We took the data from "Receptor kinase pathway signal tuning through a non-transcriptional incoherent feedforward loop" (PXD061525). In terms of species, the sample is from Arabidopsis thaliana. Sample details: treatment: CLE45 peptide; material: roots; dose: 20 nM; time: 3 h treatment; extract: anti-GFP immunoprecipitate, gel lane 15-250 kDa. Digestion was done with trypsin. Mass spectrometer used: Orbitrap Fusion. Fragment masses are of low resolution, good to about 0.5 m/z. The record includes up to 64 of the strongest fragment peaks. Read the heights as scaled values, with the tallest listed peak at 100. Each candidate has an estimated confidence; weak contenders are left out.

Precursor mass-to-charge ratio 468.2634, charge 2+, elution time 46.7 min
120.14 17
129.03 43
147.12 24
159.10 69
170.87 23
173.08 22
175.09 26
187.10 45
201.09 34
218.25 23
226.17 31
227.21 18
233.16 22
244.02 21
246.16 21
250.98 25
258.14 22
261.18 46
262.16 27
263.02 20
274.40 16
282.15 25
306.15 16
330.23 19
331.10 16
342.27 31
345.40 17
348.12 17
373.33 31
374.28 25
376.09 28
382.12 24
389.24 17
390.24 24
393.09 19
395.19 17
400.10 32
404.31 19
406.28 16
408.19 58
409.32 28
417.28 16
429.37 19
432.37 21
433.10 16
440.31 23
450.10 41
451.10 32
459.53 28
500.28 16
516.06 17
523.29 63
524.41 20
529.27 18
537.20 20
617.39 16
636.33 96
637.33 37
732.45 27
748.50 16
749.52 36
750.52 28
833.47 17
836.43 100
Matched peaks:
y1 +K: 147.12
y2 +N: 261.18
y3 +F: 408.19
y4 +D: 523.29
y5 +L: 636.33
y6 +I: 749.52
y7 +S: 836.43
b2 +VS: 187.10
y1-H2O: 129.03
y3-H2O: 390.24
b3-H2O: 282.15
a2: 159.10
parent-H2O²⁺: 459.53
imm F: 120.14
y4 M+1: 524.41
y5 M+1: 637.33
Leading candidate: VSILDFNK
How sure: firm
Mods: none | Theoretical neutral mass: 934.5124 Da | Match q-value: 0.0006 | Protein: 2-phytyl-1,4-beta-naphthoquinone methyltransferase, chloroplastic (MENG, Q3ED65) | Location: 178-185 | Species: Arabidopsis thaliana | Precursor neutral mass: 934.512 Da | Order not fixed by the main ion series: none